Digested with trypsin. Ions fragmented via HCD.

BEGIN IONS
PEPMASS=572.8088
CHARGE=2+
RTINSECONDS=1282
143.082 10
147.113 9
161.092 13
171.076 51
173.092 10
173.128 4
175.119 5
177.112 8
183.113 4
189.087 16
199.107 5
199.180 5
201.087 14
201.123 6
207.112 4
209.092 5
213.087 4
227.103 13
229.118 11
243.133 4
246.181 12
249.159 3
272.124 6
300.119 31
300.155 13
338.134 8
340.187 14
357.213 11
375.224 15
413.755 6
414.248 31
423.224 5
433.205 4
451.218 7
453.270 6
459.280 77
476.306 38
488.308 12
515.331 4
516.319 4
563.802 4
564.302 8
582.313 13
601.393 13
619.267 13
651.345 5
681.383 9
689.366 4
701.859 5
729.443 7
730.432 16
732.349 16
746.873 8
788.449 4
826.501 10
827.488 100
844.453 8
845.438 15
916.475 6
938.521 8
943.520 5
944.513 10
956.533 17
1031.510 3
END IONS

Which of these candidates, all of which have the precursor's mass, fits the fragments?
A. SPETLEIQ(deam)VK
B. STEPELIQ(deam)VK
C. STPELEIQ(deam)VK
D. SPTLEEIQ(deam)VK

The peptide is STEPELIQ(deam)VK (B). A count of matched b and y ions gives 5 for A, 10 for B, 7 for C and 4 for D.

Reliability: 0.99
Explained peaks: y1 at 147.113 | y2 at 246.181 | y3 at 375.224 | y4 at 488.308 | y5 at 601.393 | y6 at 730.432 | y7 at 827.488 | y7^2+ at 414.248 | y8 at 956.533 | b2 at 189.087 | y3-H2O at 357.213 | y8-H2O at 938.521 | b2-H2O at 171.076 | b3-H2O at 300.119 | a2 at 161.092 | precursor-H2O^2+ at 563.802 | int EP-CO at 199.107 | int Q(deam)V-CO at 201.123 | int EP-H2O at 209.092 | int EP at 227.103 | int Q(deam)V at 229.118 | int EL at 243.133 | int PEL at 340.187 | int PELI at 453.270 | int PELIQ(deam) at 582.313 | int PELIQ(deam)V at 681.383